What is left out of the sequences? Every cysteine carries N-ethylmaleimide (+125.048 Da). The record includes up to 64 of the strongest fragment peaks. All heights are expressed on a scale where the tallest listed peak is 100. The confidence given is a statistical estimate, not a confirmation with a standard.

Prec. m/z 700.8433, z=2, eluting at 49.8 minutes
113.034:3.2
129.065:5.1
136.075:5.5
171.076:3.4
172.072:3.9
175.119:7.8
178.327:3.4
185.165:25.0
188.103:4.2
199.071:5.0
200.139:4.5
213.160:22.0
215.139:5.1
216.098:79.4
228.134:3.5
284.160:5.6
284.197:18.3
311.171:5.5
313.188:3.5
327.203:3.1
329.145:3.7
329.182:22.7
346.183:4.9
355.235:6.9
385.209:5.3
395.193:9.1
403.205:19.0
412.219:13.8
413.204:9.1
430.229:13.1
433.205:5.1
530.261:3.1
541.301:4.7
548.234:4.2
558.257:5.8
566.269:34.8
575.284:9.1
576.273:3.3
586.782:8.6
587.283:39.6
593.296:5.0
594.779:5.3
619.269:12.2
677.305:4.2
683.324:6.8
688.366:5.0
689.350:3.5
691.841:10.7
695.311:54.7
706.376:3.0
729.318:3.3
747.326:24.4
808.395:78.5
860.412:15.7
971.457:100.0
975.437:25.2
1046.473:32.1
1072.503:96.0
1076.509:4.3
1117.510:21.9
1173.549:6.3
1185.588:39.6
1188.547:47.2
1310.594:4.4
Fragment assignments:
| m/z | ion |
|---|---|
| 971.457 | y8 |
| 1072.503 | y9 |
| 216.098 | b2 |
| 808.395 | y7 |
| 695.311 | y6 |
| 1185.588 | y10 |
| 566.269 | y5 |
| 329.182 | b3 |
| 403.205 | y4 |
| 412.219 | b4-H2O |
| 430.229 | b4 |
| 691.841 | parent-H2O++ |
| 413.204 | b4-NH3 |
| 575.284 | b5-H2O |
| 175.119 | y1 |
| 311.171 | b3-H2O |
| 136.075 | Y immonium |
| 215.139 | internal-LT |
| 199.071 | b2-NH3 |
| 688.366 | b6-H2O |
| 593.296 | b5 |
| 346.183 | y3 |
| 200.139 | internal-NL-CO |
| 188.103 | a2 |
| 677.305 | y6-H2O |
| 172.072 | internal-GN |
| 689.350 | b6-NH3 |
| 228.134 | internal-NL |
| 706.376 | b6 |
Best hit: TNLTYLEYGGNR (prob. 0.99)
Calculated mass: 1399.6732 Da; Backbone bonds with an ion: 9 of 11; Observed mass: 1399.672 Da

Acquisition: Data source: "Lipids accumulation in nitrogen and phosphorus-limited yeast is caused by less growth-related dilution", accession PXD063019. Species in the dataset: Yarrowia lipolytica and Rhodotorula toruloides. Sample conditions: strain: IFO0880; material: cells; method: label-free data-dependent acquisition, Orbitrap Fusion Lumos. Peptides were generated by digestion with trypsin. Dissociation method: HCD.